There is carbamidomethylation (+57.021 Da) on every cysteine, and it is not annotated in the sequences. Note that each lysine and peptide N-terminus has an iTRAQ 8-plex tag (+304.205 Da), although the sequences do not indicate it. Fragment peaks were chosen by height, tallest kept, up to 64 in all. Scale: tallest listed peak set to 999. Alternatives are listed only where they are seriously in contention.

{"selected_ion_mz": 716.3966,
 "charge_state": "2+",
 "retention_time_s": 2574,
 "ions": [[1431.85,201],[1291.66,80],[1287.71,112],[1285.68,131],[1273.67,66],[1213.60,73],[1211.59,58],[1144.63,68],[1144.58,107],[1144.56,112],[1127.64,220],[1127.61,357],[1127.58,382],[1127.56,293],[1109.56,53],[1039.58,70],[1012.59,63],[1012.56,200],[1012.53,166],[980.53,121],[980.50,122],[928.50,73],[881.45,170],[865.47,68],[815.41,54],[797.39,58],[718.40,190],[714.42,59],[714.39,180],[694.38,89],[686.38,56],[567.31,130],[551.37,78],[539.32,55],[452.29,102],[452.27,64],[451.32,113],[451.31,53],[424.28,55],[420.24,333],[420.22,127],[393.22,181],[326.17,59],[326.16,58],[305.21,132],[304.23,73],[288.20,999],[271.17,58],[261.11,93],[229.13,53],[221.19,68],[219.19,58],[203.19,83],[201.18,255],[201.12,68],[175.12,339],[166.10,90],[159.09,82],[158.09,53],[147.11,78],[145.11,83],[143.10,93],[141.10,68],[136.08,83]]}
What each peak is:
175.12: y1 +R
288.20: y2 +L
718.40: y6
865.47: y7 +F
1012.53: y8 +F
420.24: b1 +D
567.31: b2 +F
815.41: b4 +FT
928.50: b5 +L
1144.58: b7 +TD
158.09: y1-NH3
539.32: a2
686.38: a3
305.21: whole tag
Candidate peptides:
* DFFTLTDLR [confident, 99%]
Mods: only the fixed ones | Monoisotopic mass: 1430.7712 Da | Precursor mass error: +5.2 ppm | Precursor neutral mass: 1430.779 Da

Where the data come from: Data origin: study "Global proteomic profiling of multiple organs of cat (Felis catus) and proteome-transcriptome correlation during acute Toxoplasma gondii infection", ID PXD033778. Sample origin: Felis catus. Sample details: time: 7 days post-infection. The proteins were cleaved with trypsin. Tandem mass spectra were obtained on TripleTOF 5600.